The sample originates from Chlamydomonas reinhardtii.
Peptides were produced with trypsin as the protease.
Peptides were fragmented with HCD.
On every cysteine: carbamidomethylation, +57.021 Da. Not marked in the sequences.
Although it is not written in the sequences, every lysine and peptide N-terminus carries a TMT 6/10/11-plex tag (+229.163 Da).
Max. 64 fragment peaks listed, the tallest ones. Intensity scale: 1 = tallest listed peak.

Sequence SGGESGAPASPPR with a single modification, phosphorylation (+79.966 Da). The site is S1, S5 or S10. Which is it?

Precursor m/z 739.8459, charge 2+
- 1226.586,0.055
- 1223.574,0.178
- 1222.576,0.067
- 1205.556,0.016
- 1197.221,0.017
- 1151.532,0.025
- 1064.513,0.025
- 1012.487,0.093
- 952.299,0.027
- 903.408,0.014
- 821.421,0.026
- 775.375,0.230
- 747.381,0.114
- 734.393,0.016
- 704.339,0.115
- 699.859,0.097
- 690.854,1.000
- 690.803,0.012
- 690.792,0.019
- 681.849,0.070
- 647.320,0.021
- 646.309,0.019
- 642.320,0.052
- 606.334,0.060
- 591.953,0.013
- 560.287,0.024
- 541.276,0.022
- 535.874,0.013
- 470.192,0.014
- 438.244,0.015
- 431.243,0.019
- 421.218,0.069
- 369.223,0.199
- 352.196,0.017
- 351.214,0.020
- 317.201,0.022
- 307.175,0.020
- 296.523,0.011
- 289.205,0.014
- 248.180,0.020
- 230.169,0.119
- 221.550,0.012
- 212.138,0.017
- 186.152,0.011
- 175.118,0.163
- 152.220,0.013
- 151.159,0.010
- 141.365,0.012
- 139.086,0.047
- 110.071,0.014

Position of the modification: S10. Written out: SGGESGAPAS(ph)PPR. The fragment evidence, b5 at 647.320, b6 at 704.339 and b7 at 775.375, agrees with S10 but not with S5. What is seen for b4 at 560.287, b6 at 704.339 and b7 at 775.375 fits S10 and does not fit S1.

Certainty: 99%
Fragment annotation:
175.118 → y1
369.223 → y3
317.201 → b1
431.243 → b3
560.287 → b4
647.320 → b5
704.339 → b6
775.375 → b7
351.214 → y3-H2O
352.196 → y3-NH3
438.244 → y4-H3PO4
606.334 → y6-H3PO4
734.393 → y8-H3PO4
821.421 → y9-H3PO4
1064.513 → y12-H3PO4
1012.487 → b10-H3PO4
289.205 → a1
747.381 → a7
690.854 → precursor-H3PO4(2+)
230.169 → intact tag